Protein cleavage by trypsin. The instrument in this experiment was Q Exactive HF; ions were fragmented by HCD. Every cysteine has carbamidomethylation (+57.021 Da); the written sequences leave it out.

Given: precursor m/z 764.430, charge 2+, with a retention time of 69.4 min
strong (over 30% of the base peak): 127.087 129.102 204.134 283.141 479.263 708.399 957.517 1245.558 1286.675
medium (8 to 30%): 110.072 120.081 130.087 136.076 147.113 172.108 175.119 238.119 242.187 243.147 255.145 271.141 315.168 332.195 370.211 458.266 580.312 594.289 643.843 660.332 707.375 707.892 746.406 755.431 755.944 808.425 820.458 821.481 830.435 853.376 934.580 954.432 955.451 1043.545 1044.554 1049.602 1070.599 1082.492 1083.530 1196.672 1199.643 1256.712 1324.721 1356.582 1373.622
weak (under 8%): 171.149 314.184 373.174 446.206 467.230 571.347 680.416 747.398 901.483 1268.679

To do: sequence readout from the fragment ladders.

The precursor appears at m/z 764.430 with charge 2+; its neutral mass is 1526.845 Da.

The y ions, taken from the C-terminus, build up from water plus a proton (19.018):
y1 147.113: +128.095 = K
y2 204.134: +57.021 = G
y3 332.195: +128.061 = Q
y4 479.263: +147.068 = F
y5 594.289: +115.026 = D
y6 707.375: +113.086 = L/I
y7 820.458: +113.083 = L/I
y8 957.517: +137.059 = H
y9 1070.599: +113.082 = L/I
y10 1199.643: +129.044 = E
y11 1286.675: +87.032 = S
From the last y ion to the intact peptide (MH+): 241.18 = perhaps K + L/I (order unknown)

From a start of one proton (1.007), the b ions read from the N-terminal end:
b2 242.187: +241.180 = perhaps K + L/I (order unknown)
b4 458.266: +216.079 = perhaps D + T, or E + S (order unknown)
b5 571.347: +113.081 = L/I
b6 708.399: +137.052 = H
b7 821.481: +113.082 = L/I
b8 934.580: +113.099 = L/I
b9 1049.602: +115.022 = D
b10 1196.672: +147.070 = F
b11 1324.721: +128.049 = Q
(MH+ - H2O) less the final b ion: 185.12 = perhaps G + K (order unknown)

Together the steps give [gap 241.180]SELHLLDFQGK, with each open stretch written as its mass. L is written for L/I.

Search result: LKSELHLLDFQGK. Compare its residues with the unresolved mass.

- LK: calculated 241.179, observed 241.180
Peptide mass: 1526.846 Da (calculated).

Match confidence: near certain
Interpreted peaks:
mz,ion
110.07,imm. H
120.08,imm. F
129.10,y1-H2O
130.09,y1-NH3
147.11,y1
204.13,y2
242.19,b2
314.18,y3-H2O
315.17,y3-NH3
332.20,y3
458.27,b4
479.26,y4
571.35,b5
594.29,y5
643.84,y11²⁺
707.38,y6
707.89,y12²⁺
708.40,b6
755.43,parent-H2O²⁺
820.46,y7
821.48,b7
934.58,b8
957.52,y8
1049.60,b9
1070.60,y9
1196.67,b10
1199.64,y10
1268.68,y11-H2O
1286.68,y11
1324.72,b11